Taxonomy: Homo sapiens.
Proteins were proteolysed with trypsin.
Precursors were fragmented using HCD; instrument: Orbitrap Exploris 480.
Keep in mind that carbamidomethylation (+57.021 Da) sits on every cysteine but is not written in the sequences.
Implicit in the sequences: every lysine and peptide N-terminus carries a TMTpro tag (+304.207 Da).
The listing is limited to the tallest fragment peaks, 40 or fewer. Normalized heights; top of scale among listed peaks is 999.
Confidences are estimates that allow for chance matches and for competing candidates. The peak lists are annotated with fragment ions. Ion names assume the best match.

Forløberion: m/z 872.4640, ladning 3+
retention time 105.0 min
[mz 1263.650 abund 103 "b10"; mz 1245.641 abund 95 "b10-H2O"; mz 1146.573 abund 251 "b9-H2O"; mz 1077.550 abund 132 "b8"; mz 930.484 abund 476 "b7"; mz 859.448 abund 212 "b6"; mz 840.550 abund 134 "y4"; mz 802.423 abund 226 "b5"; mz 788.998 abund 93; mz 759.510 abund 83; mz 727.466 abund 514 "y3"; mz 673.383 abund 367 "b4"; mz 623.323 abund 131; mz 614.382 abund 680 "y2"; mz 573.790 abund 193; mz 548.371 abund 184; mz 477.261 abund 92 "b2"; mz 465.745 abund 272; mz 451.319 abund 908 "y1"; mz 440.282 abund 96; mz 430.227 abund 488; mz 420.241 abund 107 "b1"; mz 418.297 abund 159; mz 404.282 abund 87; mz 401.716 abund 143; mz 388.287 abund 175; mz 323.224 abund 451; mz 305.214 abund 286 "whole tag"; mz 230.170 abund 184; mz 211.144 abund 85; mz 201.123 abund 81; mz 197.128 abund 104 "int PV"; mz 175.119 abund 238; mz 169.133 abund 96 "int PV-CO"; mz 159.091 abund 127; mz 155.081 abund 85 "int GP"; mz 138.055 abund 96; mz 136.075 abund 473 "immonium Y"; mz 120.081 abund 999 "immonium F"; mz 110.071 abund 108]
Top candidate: N[+0.9840]GPVEGAFSVYSDFLLYK (0.99)
Elemental formula: C111[13C]14H185N21[15N]4O35; Theoretical neutral mass: 2614.3816 Da; Precursor error: -4.4 ppm; Share of listed intensity explained: 65%; Backbone bonds with an ion: 12 of 17; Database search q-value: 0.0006; Protein: Cathepsin B (CTSB, P07858); Protein's organism: Homo sapiens; Measured neutral mass: 2614.370 Da; Order taken from the database: P3-V4, S9-V10, Y11-F14